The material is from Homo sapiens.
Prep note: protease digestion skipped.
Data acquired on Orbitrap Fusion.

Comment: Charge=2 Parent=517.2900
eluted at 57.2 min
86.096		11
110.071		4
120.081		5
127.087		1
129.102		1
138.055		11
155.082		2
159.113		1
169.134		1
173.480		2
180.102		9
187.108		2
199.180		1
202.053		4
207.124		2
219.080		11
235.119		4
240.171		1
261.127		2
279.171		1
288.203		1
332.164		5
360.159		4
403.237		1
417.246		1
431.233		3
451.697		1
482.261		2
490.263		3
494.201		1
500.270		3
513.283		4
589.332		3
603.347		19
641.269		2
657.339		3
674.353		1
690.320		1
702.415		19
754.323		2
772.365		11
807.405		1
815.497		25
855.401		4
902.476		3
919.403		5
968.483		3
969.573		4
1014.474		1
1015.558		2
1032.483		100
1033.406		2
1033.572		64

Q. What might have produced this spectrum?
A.
- AM(ox)LVSVERL	0.99

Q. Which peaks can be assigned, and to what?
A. precursor (1033.572); y7 (815.497); y6 (702.415); y5 (603.347); L/I immonium (86.096); b2 (219.080); b3 (332.164); b8 (902.476); b4 (431.233); b2-CH4SO (155.082); a4 (403.237); y2 (288.203); y3 (417.246)
Probably mixed in: LM(ox)DGSPHFL, charge 2, m/z 516.75; its peaks: b2 (261.127); y2 (279.171); y4 (513.283); y6 (657.339); b7 (754.323); y7 (772.365); y8 (919.403)